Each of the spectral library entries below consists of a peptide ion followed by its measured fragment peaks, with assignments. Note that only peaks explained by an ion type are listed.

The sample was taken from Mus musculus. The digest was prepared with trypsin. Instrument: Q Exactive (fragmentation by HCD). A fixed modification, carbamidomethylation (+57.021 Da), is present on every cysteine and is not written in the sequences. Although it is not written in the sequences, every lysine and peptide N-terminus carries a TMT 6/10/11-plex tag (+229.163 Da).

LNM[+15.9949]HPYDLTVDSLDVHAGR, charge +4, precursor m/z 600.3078
230.170 / 100.0 whole tag
110.072 / 87.2 Imm-H
136.076 / 71.0 Imm-Y
175.119 / 49.0 y1
303.177 / 42.8 y3
440.236 / 37.3 y4
539.304 / 35.1 y5
220.622 / 34.9 y4^2
376.150 / 34.7 int. PYD
343.254 / 32.4 b1
654.331 / 27.6 y6
558.771 / 27.0 b7^2
677.393 / 24.7 b4-CH4SO
741.391 / 22.4 b4
173.128 / 21.4 int. TV-CO
457.297 / 19.8 b2
657.331 / 18.6 b9-H2O^2 isotope
656.831 / 17.9 b9-H2O^2
201.123 / 15.2 int. TV
315.259 / 14.6 a1
604.333 / 14.3 b3
969.475 / 13.5 y9
209.103 / 13.2 int. HA
232.140 / 11.9 y2
270.156 / 11.8 y5^2
158.092 / 11.2 y1-NH3
237.134 / 9.3 int. VH
371.199 / 7.7 b4^2
112.087 / 6.9 Imm-R-NH3
316.150 / 6.8 int. TVD
Confidence: 99%